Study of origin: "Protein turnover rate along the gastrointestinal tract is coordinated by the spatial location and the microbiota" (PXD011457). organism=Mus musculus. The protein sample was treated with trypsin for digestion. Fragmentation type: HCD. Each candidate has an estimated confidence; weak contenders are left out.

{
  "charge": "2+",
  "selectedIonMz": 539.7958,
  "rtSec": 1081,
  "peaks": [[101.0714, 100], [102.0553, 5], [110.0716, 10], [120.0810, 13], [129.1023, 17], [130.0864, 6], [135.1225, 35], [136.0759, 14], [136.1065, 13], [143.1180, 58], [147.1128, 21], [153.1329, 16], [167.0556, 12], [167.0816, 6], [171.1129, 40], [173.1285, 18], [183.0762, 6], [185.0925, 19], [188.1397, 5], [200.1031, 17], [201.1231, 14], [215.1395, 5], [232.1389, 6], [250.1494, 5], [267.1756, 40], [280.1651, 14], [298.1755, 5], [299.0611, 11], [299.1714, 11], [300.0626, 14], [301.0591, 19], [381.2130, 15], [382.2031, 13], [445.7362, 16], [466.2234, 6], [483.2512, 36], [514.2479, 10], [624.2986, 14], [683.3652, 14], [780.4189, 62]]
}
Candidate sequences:
- VAQPSITDNK(+6.02) (confidence 0.99)
PTMs: a heavy SILAC label on K10
Elemental formula: C39[13C]6H77N13O17
Calculated monoisotopic mass: 1077.5762 Da
Matched intensity: 75%
Bonds covered: 7 of 9
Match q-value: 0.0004
Observed mass: 1077.577 Da
Identified fragments: 153.1329 = y1 | 267.1756 = y2 | 382.2031 = y3 | 683.3652 = y6 | 780.4189 = y7 | 171.1129 = b2 | 299.1714 = b3 | 483.2512 = b5 | 135.1225 = y1-H2O | 136.1065 = y1-NH3 | 250.1494 = y2-NH3 | 445.7362 = y8-H2O 2+ | 143.1180 = a2 | 167.0816 = PS-H2O internal | 173.1285 = SI-CO internal | 185.0925 = PS internal | 200.1031 = AQ internal | 201.1231 = SI internal | 215.1395 = IT internal | 280.1651 = PSI-H2O internal | 298.1755 = PSI internal | 514.2479 = PSITD internal | 101.0714 = imm(Q)